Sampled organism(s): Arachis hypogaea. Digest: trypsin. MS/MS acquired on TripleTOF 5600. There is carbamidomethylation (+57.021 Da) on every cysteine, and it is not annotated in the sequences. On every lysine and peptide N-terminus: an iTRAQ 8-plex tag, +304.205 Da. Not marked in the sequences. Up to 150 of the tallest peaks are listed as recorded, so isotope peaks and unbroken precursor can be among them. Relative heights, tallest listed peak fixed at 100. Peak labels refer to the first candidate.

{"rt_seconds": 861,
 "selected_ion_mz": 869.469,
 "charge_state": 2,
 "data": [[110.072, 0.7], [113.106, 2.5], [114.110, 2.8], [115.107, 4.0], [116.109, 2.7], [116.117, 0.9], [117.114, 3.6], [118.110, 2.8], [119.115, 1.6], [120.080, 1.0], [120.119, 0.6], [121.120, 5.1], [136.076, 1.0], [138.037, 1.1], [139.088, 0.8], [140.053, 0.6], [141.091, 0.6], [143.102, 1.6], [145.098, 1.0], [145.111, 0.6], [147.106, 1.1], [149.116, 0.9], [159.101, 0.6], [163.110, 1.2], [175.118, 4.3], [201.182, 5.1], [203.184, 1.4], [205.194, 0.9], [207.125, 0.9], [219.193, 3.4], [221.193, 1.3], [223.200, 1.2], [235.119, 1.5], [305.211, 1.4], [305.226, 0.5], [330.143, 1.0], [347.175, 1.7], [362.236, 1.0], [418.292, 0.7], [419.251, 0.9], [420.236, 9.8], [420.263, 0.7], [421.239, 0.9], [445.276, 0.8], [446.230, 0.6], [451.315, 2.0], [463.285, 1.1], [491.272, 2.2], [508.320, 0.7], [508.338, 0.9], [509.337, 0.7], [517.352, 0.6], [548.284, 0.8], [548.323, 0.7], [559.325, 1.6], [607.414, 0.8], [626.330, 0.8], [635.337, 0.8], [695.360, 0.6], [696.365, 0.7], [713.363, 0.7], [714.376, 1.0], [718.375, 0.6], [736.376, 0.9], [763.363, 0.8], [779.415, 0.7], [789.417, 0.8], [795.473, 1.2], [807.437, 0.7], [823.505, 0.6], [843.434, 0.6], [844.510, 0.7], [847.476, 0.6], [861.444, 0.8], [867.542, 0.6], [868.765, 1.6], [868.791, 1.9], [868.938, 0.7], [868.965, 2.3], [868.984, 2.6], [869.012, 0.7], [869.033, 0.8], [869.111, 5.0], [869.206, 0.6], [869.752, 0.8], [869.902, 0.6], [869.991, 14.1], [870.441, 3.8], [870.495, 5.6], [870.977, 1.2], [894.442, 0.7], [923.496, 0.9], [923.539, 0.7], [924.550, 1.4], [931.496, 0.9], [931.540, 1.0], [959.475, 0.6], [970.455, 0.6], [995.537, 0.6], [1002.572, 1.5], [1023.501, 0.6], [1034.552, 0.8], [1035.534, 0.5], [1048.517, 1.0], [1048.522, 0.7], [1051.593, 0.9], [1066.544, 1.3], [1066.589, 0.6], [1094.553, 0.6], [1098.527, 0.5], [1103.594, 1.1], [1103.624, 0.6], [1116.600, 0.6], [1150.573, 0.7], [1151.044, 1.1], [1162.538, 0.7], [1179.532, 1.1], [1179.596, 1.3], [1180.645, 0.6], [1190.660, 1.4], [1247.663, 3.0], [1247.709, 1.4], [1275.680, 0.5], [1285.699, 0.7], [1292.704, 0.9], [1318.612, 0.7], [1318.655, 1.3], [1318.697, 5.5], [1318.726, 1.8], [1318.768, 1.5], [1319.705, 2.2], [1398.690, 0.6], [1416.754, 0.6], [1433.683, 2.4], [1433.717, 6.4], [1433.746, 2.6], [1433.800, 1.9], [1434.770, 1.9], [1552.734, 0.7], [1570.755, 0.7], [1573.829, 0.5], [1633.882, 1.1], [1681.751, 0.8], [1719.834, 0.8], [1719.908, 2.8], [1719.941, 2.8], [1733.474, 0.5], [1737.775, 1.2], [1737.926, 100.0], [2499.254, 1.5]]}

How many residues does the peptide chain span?
Number of residues: 15.

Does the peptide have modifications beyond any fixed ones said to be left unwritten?
No, there is none to report.

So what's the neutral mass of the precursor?
1736.923 Da [(m/z − 1.00728) × 2].

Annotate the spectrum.
y1 +R	175.12
y4 +VGD	446.23
y5 +L	559.33
y10	1002.57
y11 +T	1103.59
y12 +S	1190.66
y13 +G	1247.66
y14 +A	1318.70
b1 +D	420.24
b2 +A	491.27
b4 +GS	635.34
b5 +T	736.38
b7 +AS	894.44
b9 +TA	1066.54
b10 +I	1179.60
b11 +L	1292.70
y3-NH3	330.14
b5-H2O	718.38
b6-H2O	789.42
b9-H2O	1048.52
a2	463.29
p	1737.93
cleaved tag	305.21
tag reporter	113.11
tag reporter	114.11
tag reporter	115.11
tag reporter	116.11
tag reporter	116.12
tag reporter	117.11
tag reporter	118.11
tag reporter	119.12
tag reporter	120.12
tag reporter	121.12
b1 iso1	421.24
y14 iso1	1319.71

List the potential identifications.
1) DAGSTASTAILVGDR | 99%